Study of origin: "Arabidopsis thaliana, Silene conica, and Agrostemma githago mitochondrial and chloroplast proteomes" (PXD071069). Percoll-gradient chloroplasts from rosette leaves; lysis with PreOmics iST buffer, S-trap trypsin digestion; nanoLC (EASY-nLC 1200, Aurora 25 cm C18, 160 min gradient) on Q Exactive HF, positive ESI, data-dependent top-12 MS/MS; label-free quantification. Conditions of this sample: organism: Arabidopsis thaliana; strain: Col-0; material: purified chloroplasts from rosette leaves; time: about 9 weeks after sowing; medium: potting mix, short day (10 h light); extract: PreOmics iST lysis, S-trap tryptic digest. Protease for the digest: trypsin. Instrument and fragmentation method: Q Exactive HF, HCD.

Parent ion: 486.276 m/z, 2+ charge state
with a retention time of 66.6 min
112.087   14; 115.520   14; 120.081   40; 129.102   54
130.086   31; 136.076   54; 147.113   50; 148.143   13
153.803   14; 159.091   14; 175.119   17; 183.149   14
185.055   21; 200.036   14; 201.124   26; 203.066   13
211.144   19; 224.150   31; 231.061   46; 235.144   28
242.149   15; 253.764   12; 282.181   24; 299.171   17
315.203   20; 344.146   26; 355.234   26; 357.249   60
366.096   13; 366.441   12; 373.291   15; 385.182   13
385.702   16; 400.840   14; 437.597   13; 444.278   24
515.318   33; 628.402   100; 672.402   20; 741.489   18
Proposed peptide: DDILASPIK
Confidence: 99%
Other contenders: none in contention
PTMs: none
Chemical formula: C43H74N10O15
Monoisotopic mass: 970.5335 Da
Matched intensity: 45%
Bonds covered: 6 of 8
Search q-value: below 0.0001
Residues the ladder does not order: P7-I8
Peak identities: 129.102: y_1-H2O, 130.086: y_1-NH3, 147.113: y_1, 203.066: a_2, 231.061: b_2, 344.146: b_3, 357.249: y_3, 444.278: y_4, 515.318: y_5, 628.402: y_6, 741.489: y_7